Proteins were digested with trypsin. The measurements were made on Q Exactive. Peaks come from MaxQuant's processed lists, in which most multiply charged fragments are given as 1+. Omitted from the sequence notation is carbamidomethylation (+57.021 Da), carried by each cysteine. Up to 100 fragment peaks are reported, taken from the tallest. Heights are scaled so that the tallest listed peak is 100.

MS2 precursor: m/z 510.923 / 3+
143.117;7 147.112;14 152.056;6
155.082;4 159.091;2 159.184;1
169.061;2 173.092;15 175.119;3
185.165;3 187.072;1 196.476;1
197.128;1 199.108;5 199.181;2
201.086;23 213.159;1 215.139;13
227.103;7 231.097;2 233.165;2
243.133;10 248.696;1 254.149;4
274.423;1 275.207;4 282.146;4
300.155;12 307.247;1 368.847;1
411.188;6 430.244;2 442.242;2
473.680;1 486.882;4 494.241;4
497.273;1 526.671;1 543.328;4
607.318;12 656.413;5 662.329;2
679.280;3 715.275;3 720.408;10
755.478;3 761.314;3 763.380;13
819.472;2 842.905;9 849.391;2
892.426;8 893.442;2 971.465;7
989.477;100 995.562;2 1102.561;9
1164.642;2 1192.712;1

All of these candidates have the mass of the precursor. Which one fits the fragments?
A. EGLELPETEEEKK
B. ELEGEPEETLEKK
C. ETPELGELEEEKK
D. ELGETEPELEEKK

Choice A, EGLELPETEEEKK. A count of matched b and y ions gives 9 for A, 4 for B, 4 for C and 5 for D.

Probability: 0.99
Peaks accounted for: 989.477 y8 | 147.112 y1 | 215.139 internal LE-CO | 763.380 y6 | 300.155 b3 | 243.133 internal LE | 1102.561 y9 | 892.426 y7 | 971.465 y8-H2O | 227.103 internal PE | 411.188 b4-H2O | 199.108 internal PE-CO | 282.146 b3-H2O | 275.207 y2 | 715.275 internal PETEEE | 169.061 b2-H2O | 231.097 internal ET | 662.329 y5 | 187.072 b2